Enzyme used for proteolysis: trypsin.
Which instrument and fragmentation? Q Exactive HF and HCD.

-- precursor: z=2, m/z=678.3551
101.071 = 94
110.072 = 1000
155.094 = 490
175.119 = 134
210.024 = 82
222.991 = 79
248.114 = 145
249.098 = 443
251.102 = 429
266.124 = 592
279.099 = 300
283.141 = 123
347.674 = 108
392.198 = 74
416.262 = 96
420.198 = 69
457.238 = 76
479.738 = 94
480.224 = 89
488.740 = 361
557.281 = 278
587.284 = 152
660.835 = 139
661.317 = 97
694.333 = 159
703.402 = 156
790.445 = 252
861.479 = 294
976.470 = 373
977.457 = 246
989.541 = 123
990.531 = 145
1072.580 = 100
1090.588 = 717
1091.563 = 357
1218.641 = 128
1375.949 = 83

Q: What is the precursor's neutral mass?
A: With 1.00728 as the proton mass, (m/z − 1.00728) × 2 = 1354.696 Da.

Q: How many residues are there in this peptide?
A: Residues: 13.

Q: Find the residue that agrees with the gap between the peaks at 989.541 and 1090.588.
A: The separation is 101.047, consistent with threonine (T) at residue mass 101.048.

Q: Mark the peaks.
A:
101.071 imm(Q)
110.072 imm(H)
175.119 y(1)
248.114 b(2)-H2O
249.098 b(2)-NH3
266.124 b(2)
416.262 y(4)
790.445 y(8)
861.479 y(9)
989.541 y(10)
1072.580 y(11)-H2O
1090.588 y(11)
1218.641 y(12)

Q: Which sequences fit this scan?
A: HQTQASSTVALGR, probability 0.99

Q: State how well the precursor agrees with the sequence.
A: Calculated m/z: 678.3549; error: +0.2 ppm.

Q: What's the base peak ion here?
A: What appears at m/z 110.072 is imm(H), namely the immonium ion of histidine.